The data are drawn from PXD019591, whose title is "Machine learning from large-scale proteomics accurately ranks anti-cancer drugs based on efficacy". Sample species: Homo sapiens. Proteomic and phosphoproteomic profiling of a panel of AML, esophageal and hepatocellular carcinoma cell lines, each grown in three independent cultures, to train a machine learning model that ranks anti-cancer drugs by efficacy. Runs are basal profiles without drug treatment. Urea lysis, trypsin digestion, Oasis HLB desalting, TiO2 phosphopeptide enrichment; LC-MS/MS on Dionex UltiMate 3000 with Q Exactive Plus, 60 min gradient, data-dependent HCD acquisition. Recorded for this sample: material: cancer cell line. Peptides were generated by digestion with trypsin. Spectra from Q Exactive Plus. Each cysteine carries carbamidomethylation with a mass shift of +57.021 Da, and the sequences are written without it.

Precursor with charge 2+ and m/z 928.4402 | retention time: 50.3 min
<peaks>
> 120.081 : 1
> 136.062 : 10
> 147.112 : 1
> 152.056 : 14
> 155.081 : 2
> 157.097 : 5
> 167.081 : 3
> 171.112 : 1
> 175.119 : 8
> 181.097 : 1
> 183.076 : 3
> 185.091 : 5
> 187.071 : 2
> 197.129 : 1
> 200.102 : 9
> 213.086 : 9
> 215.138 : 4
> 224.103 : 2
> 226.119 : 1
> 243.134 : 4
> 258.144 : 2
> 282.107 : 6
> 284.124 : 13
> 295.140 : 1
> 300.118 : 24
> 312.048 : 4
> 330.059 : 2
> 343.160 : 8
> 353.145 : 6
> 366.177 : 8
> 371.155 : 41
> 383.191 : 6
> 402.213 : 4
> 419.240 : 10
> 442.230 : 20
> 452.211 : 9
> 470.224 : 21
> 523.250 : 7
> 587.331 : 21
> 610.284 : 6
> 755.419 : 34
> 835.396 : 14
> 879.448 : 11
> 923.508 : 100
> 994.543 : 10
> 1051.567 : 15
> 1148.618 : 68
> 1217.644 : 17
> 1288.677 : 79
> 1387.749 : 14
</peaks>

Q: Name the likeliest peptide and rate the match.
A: SPDAVAS(+79.97)PGAPAPAPAPFR
Est. probability: 99%

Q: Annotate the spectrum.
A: {"175.12": "y1", "419.24": "y3", "587.33": "y5", "755.42": "y7", "923.51": "y9", "994.54": "y10", "1051.57": "y11", "1148.62": "y12", "185.09": "b2", "300.12": "b3", "371.16": "b4", "470.22": "b5", "402.21": "y3-NH3", "1217.64": "y13-H3PO4", "1288.68": "y14-H3PO4", "1387.75": "y15-H3PO4", "167.08": "b2-H2O", "282.11": "b3-H2O", "353.15": "b4-H2O", "452.21": "b5-H2O", "523.25": "b6-H2O", "610.28": "b7-H3PO4", "835.40": "b10-H3PO4", "157.10": "a2", "343.16": "a4", "442.23": "a5", "879.45": "parent-H3PO4^2", "155.08": "int PG", "171.11": "int AV", "187.07": "int DA", "213.09": "int PD", "226.12": "int PGA", "284.12": "int PDA", "383.19": "int PDAV", "120.08": "immonium F"}

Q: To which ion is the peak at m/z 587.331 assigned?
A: The peak at m/z 587.331 is the ion y5, which here means the last 5 residues (PAPFR), charge 1+.

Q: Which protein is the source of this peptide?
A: Homeobox protein unc-4 homolog (UNCX, A6NJT0), residues 443 to 461.

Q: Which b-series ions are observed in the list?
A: b2, b3, b4 and b5.